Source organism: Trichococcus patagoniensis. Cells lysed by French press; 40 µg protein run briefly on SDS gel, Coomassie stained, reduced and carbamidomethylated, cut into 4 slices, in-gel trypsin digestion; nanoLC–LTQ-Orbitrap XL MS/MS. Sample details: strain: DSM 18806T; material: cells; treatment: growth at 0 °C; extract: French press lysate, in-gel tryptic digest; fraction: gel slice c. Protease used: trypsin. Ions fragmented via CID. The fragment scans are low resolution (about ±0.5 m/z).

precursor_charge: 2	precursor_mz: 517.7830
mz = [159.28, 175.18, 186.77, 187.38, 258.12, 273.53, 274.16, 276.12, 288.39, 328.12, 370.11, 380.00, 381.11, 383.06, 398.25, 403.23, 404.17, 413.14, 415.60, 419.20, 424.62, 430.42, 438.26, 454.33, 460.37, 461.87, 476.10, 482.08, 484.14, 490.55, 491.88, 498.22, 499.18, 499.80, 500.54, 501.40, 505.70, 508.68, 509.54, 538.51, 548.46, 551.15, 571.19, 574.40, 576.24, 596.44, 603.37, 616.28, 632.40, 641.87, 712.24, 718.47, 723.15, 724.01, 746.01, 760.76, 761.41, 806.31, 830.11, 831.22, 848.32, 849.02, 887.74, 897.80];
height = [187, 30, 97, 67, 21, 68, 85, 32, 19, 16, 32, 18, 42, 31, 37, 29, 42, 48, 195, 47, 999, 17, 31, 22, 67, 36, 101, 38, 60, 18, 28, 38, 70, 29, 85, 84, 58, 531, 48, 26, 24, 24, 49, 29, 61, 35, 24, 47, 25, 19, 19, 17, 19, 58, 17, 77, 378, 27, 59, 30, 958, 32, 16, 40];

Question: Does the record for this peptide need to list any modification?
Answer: No modification to report.

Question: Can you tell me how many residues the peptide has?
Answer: The peptide is 9 residues long.

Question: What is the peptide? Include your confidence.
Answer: SVSPLFQEK [0.95]

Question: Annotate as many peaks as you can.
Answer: 159.28 (a2) | 186.77 (b2) | 258.12 (y2-18) | 274.16 (b3) | 276.12 (y2) | 404.17 (y3) | 415.60 (y7-18^2) | 424.62 (y7^2) | 484.14 (b5) | 508.68 (precursor-18^2) | 551.15 (y4) | 761.41 (y6) | 848.32 (y7)

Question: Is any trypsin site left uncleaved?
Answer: No missed cleavages.